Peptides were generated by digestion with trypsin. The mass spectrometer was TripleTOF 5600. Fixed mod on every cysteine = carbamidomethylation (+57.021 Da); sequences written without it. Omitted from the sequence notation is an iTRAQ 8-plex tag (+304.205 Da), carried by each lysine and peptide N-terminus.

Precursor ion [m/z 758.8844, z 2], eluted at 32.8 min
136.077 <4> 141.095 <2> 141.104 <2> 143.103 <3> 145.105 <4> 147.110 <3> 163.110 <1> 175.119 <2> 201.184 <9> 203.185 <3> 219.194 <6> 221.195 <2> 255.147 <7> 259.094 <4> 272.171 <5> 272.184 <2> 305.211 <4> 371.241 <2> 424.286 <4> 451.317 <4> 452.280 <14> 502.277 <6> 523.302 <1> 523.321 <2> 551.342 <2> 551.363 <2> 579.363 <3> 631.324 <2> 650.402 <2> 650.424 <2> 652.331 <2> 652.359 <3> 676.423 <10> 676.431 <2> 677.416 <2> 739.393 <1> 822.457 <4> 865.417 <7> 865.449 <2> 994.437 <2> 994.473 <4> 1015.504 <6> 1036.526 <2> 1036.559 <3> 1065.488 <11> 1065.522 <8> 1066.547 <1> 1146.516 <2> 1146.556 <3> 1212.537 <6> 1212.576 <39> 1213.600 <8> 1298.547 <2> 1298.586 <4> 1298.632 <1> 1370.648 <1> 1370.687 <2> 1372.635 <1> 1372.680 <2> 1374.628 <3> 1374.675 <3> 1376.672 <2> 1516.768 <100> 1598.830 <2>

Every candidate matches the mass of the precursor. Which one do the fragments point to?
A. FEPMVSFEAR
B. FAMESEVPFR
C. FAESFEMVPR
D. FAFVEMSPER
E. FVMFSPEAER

C. Looking at matched b and y ions, we get 3 for A, 5 for B, 14 for C, 6 for D and 5 for E.

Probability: 99%
Ions assigned:
y1: 175.119
y2: 272.171
y3: 371.241
y4: 502.277
y5: 631.324
y7: 865.417
y8: 994.473
y9: 1065.488
b1: 452.280
b2: 523.321
b3: 652.359
b4: 739.393
b6: 1015.504
b7: 1146.556
y2-NH3: 255.147
a1: 424.286
prec: 1516.768
intact tag: 305.211